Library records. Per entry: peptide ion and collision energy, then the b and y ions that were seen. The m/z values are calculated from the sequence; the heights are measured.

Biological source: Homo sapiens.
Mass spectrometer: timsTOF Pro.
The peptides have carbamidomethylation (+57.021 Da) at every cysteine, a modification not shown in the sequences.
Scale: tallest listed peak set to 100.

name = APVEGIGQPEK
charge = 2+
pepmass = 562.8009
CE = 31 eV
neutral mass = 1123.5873
mass/charge	rel_int (%)	annotation
558.288	100	y5
956.505	75	y9
857.436	62	y8
373.208	49	y3
501.267	38	y4
728.394	31	y7
671.372	30	y6
268.166	28	b3
397.208	25	b4
1053.557	24	y10
454.230	22	b5
752.394	10	b8
978.489	7	b10
624.335	3	b7

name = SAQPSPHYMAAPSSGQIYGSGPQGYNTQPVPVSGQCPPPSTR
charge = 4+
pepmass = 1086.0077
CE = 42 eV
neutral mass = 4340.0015
mass/charge	rel_int (%)	annotation
739.875	100	y14²⁺
641.814	98	y12²⁺
855.899	75	b17²⁺
814.388	68	y7
363.199	64	y3
1009.457	64	b20²⁺
911.449	63	y17²⁺
1260.566	59	b25²⁺
654.357	57	y6
1282.621	56	y12
1316.116	55	y25²⁺
1432.141	49	b28²⁺
1037.968	48	b21²⁺
1134.047	48	y21²⁺
1086.494	40	b22²⁺
557.304	38	y5
705.331	8	b7
1086.500	8	y10

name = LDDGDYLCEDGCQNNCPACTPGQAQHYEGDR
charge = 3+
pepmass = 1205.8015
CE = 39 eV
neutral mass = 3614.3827
mass/charge	rel_int (%)	annotation
980.905	100	y17²⁺
552.247	93	y9²⁺
679.808	72	y12²⁺
679.257	67	b6
843.868	63	y15²⁺
629.284	62	y11²⁺
923.883	62	y16²⁺
759.823	59	y13²⁺
1332.516	55	y23²⁺
516.194	49	b5
1196.441	48	b10
1541.552	42	b13
952.372	41	b8
795.342	39	y14²⁺
792.341	37	b7
1413.493	28	b12
1210.482	25	y21²⁺

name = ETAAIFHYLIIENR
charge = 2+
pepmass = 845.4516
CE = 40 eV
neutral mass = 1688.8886
mass/charge	rel_int (%)	annotation
1046.531	100	b9
531.289	95	y4
1159.615	92	b10
486.256	89	b5
644.373	82	y5
1317.731	78	y10
757.457	67	y6
933.446	57	b8

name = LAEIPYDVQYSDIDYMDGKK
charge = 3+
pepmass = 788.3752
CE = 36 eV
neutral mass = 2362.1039
mass/charge	rel_int (%)	annotation
781.364	100	y13²⁺
741.360	93	y6
427.255	75	b4
578.297	72	y5
901.467	63	b8
1125.517	60	y19²⁺
1462.652	59	y12
1089.999	58	y18²⁺
524.308	53	b5
968.935	51	y16²⁺
969.471	50	y8
1029.525	50	b9
1171.530	47	y10
1025.477	43	y17²⁺
920.409	42	y15²⁺
447.256	39	y4
314.171	38	b3
856.387	36	y7
1334.593	35	y11

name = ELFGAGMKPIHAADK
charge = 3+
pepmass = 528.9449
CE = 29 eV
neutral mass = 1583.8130
mass/charge	rel_int (%)	annotation
671.850	100	y13²⁺
534.287	79	y10²⁺
598.316	60	y12²⁺
654.357	60	y6
376.208	53	y7²⁺
541.273	31	y5
751.410	6	y7

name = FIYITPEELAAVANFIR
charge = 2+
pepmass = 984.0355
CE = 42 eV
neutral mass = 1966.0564
mass/charge	rel_int (%)	annotation
620.352	100	y5
424.223	93	b3
537.307	76	b4
1543.848	71	y14
1329.716	65	y12
719.420	64	y6
861.494	59	y8
638.355	57	b5
1106.577	46	b9
435.271	41	y3
790.457	39	y7
1347.719	36	b12
1430.764	33	y13
993.493	32	b8
1248.651	31	b11
549.314	19	y4
974.578	16	y9

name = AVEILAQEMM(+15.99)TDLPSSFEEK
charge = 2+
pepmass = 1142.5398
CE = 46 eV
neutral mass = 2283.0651
mass/charge	rel_int (%)	annotation
725.419	100	b7
823.383	63	y7
985.502	43	b9
597.361	39	b6
1152.542	36	y10
936.467	20	y8
854.462	18	b8
1299.577	17	y11
526.324	15	b5

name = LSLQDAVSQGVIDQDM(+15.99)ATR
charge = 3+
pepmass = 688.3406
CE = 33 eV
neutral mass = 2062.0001
mass/charge	rel_int (%)	annotation
494.239	100	y4
609.266	92	y5
561.266	90	y10²⁺
718.346	88	y13²⁺
483.221	83	y8²⁺
852.352	81	y7
942.489	63	b9
727.398	60	b7
1211.663	59	b12
737.325	57	y6
628.330	54	b6
999.511	51	b10
1098.579	51	b11
1336.616	47	y12
814.430	35	b8
1121.526	35	y10
965.436	17	y8

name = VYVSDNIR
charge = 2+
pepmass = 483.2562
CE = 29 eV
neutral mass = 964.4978
mass/charge	rel_int (%)	annotation
604.305	100	y5
703.373	85	y6
866.437	70	y7
517.273	49	y4
678.309	41	b6
402.246	40	y3
362.207	36	b3
288.203	35	y2
263.139	5	b2

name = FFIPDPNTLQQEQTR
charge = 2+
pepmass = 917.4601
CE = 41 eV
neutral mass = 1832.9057
mass/charge	rel_int (%)	annotation
408.228	100	b3
505.281	75	b4
533.268	56	y4
661.326	45	y5
1214.612	38	y10
1426.692	33	y12
902.469	28	y7
620.308	20	b5

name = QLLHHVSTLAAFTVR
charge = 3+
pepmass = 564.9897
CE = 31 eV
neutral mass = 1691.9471
mass/charge	rel_int (%)	annotation
664.378	100	y6
965.541	56	y9
726.410	54	y13²⁺
458.754	54	b8²⁺
408.230	51	b7²⁺
601.338	48	y11²⁺
550.814	46	b10²⁺
728.420	44	b6
710.391	41	b13²⁺
1064.610	41	y10
593.341	37	y5
669.867	36	y12²⁺
515.296	34	b9²⁺
777.462	33	y7
916.500	32	b8
522.303	31	y4
492.293	30	b4
878.509	23	y8
629.352	23	b5
375.235	22	y3